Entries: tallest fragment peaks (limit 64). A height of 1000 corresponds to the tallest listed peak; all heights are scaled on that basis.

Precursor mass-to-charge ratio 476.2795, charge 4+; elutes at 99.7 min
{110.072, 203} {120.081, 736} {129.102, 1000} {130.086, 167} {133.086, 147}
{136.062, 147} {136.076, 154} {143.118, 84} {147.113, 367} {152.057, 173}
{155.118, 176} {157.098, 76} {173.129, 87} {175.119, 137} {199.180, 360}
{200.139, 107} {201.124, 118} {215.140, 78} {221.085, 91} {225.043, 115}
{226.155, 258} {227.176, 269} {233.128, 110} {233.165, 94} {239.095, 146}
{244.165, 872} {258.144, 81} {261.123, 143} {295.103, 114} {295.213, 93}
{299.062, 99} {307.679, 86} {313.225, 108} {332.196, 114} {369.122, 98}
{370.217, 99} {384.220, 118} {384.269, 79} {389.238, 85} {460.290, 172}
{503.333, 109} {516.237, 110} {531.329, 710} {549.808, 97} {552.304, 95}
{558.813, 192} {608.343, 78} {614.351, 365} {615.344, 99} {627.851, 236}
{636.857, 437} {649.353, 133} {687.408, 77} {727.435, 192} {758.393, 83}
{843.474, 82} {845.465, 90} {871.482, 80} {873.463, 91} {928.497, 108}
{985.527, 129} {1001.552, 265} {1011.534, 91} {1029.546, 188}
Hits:
#1 KALFAVGVGRPSFGLGTPK, firm, 99%
Mods: none | Calculated mass: 1901.0887 Da | Observed mass: 1901.089 Da | Residues the ladder does not order: K1-A2, G9-T17
Labelled peaks: 120.081 -> imm F, 129.102 -> y(1)-H2O, 130.086 -> y(1)-NH3, 147.113 -> y(1), 200.139 -> b(2), 226.155 -> y(2)-H2O, 244.165 -> y(2), 295.213 -> b(3)-H2O, 313.225 -> b(3), 332.196 -> internal ALF, 370.217 -> internal GVGR, 384.220 -> y(4)-H2O, 460.290 -> b(4), 503.333 -> a(5), 531.329 -> b(5), 549.808 -> y(11)-H2O 2+, 558.813 -> y(11) 2+, 608.343 -> y(12) 2+, 627.851 -> y(13)-H2O 2+, 636.857 -> y(13) 2+, 687.408 -> b(7), 843.474 -> y(17)-NH3 2+

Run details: Organism: Homo sapiens. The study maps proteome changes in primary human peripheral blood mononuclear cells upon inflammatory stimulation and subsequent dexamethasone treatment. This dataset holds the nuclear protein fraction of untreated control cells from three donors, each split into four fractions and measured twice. Experimental condition: material: peripheral blood mononuclear cells; treatment: untreated control; extract: nuclear proteins; method: Q Exactive LC-MS/MS. The peptides result from digestion with trypsin. Spectra were acquired by HCD fragmentation.